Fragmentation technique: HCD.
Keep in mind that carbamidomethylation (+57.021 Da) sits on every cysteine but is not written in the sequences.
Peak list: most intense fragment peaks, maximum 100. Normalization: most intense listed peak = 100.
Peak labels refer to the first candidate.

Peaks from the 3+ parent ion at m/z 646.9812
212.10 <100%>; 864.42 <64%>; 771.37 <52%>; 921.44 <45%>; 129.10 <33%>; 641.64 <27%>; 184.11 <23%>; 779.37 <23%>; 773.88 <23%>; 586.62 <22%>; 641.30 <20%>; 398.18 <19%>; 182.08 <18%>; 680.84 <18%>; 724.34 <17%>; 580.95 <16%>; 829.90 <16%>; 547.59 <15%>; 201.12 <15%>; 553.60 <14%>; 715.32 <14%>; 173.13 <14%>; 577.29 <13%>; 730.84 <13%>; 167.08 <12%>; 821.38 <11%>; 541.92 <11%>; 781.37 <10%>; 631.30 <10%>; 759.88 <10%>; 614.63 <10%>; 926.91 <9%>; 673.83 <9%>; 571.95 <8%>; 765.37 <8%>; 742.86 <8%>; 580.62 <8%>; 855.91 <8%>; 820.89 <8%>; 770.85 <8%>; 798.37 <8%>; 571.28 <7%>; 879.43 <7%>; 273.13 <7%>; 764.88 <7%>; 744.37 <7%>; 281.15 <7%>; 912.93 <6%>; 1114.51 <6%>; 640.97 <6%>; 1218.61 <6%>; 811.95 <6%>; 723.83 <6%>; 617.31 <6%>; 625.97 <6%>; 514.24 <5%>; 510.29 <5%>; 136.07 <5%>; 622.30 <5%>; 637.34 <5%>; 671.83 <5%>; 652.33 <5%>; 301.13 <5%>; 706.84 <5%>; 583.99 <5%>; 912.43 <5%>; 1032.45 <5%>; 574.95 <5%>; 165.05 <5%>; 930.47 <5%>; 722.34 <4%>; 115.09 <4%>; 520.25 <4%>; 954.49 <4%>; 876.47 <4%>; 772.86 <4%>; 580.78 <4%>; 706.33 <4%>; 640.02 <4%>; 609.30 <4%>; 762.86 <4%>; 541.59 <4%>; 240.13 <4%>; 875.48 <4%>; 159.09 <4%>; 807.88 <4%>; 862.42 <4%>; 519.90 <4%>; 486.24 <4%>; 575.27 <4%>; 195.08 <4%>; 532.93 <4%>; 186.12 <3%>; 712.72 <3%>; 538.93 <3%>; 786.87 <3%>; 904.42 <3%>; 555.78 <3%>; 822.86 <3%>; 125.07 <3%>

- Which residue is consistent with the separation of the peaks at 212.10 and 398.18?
  The peaks are 186.08 apart, matching tryptophan (W) with residue mass 186.08.

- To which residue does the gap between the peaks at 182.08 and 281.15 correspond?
  The difference is 99.07, which corresponds to valine (V), residue mass 99.07.

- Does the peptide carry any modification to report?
  No, none.

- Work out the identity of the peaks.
  182.08 -> y_1, 281.15 -> y_2, 510.29 -> y_4, 798.37 -> y_6, 742.86 -> y_13^2, 771.37 -> y_14^2, 864.42 -> y_15^2, 921.44 -> y_16^2, 614.63 -> y_16^3, 212.10 -> b_2, 398.18 -> b_3, 571.28 -> b_11^2, 715.32 -> b_13^2, 779.37 -> b_14^2, 829.90 -> b_15^2, 879.43 -> b_16^2, 762.86 -> y_14-17^2, 855.91 -> y_15-17^2, 912.43 -> y_16-18^2, 912.93 -> y_16-17^2, 195.08 -> b_2-17, 820.89 -> b_15-18^2, 821.38 -> b_15-17^2, 184.11 -> a_2, 640.97 -> p-18^3, 641.30 -> p-17^3, 173.13 -> int(TV-28), 186.12 -> int(GK), 201.12 -> int(TV), 273.13 -> int(NW-28), 301.13 -> int(NW), 136.07 -> imm(Y), 159.09 -> imm(W), 641.64 -> p-17^3 M+1

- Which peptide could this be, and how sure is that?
  - PNWGGGKKCGVCQKTVY, probability 99%